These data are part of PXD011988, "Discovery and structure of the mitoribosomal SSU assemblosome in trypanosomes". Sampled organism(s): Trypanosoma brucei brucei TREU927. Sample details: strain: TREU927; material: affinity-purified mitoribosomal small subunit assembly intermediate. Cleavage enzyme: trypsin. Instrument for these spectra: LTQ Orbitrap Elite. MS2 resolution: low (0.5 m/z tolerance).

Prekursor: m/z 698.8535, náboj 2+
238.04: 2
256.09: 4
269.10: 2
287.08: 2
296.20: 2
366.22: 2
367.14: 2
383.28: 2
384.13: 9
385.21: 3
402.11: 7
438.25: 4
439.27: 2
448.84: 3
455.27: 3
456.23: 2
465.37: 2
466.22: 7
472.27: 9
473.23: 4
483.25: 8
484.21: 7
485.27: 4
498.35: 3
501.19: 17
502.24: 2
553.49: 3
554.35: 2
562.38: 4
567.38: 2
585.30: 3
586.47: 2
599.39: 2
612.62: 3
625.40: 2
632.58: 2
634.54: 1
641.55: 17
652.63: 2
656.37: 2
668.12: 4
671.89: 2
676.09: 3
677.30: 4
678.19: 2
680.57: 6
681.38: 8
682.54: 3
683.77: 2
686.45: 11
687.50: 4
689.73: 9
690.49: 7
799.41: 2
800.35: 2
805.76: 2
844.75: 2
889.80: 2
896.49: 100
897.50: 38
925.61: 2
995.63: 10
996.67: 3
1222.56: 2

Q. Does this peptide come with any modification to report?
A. Yes, this peptide carries carbamidomethylation on C10.

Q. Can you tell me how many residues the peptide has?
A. Number of residues: 12.

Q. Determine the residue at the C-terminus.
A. Arginine, written R.

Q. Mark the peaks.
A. y3 +C(+57.02)HR 472.27 | y4 +I 585.30 | y5 +T 686.45 | y6 +I 799.41 | y7 +P 896.49 | y7++ 448.84 | y8 +V 995.63 | y8++ 498.35 | y9++ +Q 562.38 | y11++ +GT 641.55 | b4 402.11 | b5 +V 501.19 | y3-NH3 455.27 | b3-H2O 256.09 | b4-H2O 384.13 | b5-H2O 483.25 | parent-H2O++ 689.73 | b5 iso1 502.24 | y4 iso1 586.47 | y5 iso1 687.50 | y7 iso1 897.50 | y8 iso1 996.67

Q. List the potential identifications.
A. DGTQVPITIC(+57.02)HR
Confidence: very high, 99%

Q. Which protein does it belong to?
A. Prolyl endopeptidase-like (Tb07.26A24.30, Q57XB0), residues 512 to 523.